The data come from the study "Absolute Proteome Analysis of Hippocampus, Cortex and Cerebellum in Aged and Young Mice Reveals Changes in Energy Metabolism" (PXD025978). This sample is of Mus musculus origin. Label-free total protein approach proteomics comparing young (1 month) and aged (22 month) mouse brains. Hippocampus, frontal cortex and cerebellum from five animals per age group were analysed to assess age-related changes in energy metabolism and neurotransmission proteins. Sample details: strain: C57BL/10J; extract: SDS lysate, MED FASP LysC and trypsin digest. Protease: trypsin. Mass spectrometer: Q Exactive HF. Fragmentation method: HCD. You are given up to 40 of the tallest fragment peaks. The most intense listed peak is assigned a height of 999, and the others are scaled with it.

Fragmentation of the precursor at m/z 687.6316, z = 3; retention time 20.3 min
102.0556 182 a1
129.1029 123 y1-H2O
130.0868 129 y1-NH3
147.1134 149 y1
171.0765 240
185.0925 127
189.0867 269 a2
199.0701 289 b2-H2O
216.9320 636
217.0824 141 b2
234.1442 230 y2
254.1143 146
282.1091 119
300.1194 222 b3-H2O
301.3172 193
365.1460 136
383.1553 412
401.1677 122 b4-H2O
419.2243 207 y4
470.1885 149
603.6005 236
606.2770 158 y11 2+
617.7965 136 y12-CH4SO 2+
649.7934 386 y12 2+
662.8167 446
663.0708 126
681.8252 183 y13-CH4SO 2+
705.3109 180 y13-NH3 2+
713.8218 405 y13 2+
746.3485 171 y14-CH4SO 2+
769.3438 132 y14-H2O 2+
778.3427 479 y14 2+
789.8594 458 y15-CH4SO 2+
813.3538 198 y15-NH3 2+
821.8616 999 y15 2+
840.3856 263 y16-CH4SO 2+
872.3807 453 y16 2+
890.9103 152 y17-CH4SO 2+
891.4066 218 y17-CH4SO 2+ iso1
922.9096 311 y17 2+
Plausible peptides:
1) ESTTSEQSARMTAM[Oxidation]DNASK, fair, 65%
2) ESTTSEQSARM[Oxidation]TAMDNASK, speculative, 35%
Taxon: Mus musculus
Observed mass: 2059.873 Da